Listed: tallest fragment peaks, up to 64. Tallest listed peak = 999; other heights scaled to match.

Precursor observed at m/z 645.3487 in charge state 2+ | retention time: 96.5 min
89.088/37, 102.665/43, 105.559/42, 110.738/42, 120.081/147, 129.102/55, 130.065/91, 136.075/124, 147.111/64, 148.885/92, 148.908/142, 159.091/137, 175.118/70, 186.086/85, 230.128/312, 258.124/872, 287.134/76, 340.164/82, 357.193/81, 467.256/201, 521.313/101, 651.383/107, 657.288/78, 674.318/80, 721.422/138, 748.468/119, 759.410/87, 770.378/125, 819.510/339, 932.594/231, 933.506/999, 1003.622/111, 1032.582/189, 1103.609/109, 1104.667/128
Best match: WAVPDSLNFLK 99%
Elemental formula: C62H92N14O16 | From protein: Glutathione S-transferase dhar3 (KIW84_053562, A0A9D4WTA4) | Position in protein: 222-232 | Observed mass: 1288.683 Da | Stretches of unproven order: P4-D5, S6-L7, N8-L10
Ion assignments: 147.11 -> y1 +K, 521.31 -> y4 +NFL, 721.42 -> y6 +SL, 933.51 -> y8 +PD, 467.26 -> y8^2, 1032.58 -> y9 +V, 1103.61 -> y10 +A, 258.12 -> b2 +WA, 357.19 -> b3 +V, 129.10 -> y1-H2O, 230.13 -> a2, 674.32 -> int PDSLNF, 120.08 -> immonium F, 159.09 -> immonium W

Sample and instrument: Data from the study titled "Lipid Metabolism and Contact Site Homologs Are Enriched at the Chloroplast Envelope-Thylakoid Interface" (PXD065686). Sample organism: Lathyrus oleraceus. Conditions of this sample: material: chloroplast membrane fraction; extract: sucrose gradient membrane fraction, in-gel tryptic digest. Proteins were subjected to digestion with trypsin. The instrument used was Orbitrap Eclipse.